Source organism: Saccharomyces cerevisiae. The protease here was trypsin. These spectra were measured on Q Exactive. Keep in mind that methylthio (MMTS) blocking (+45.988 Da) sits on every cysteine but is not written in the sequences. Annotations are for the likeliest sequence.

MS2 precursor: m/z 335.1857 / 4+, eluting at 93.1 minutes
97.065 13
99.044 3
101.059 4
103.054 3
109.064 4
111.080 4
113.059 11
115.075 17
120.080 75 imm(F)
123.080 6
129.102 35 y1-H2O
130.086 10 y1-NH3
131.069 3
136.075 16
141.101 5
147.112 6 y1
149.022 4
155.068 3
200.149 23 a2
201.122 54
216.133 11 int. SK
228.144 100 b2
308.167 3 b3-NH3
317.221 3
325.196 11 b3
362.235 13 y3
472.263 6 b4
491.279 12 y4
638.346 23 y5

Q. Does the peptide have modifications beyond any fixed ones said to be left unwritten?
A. No reportable modification.

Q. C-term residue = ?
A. Lysine [K].

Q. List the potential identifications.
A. RAPFDLFESKK
Probability correct: 99%

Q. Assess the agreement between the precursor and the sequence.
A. Compared with the calculated m/z (335.1858), the error amounts to -0.2 ppm.

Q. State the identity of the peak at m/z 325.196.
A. Ion b3 is the peak at m/z 325.196: the first 3 residues (RAP), charge 1+.